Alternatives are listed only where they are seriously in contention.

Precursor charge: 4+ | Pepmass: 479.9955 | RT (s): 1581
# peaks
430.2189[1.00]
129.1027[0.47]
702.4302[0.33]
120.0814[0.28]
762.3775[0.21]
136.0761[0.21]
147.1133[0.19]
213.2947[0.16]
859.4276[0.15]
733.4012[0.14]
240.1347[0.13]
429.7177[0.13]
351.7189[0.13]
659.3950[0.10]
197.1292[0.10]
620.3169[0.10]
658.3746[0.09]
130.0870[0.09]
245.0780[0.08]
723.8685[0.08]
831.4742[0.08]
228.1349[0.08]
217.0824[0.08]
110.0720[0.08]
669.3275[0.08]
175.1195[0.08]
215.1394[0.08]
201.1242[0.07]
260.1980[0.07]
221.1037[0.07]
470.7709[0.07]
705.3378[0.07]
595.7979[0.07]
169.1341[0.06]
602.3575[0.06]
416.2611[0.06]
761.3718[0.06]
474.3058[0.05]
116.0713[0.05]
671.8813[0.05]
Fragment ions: immonium H = 110.07, y(1)-H2O = 129.10, y(1)-NH3 = 130.09, immonium Y = 136.08, y(1) = 147.11, a(2) = 201.12, y(2) = 260.20, y(12) 2+ = 723.87
Candidate sequences:
#1 IDEINETYGKHEEVIK | 0.60
#2 something else | 0.40
Observed mass: 1915.953 Da

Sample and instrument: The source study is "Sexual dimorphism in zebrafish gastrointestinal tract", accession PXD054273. Organism of origin: Danio rerio. The sample: material: gastrointestinal tract. Proteolysis was carried out with trypsin. The instrument was Q Exactive HF, and the fragmentation method was HCD.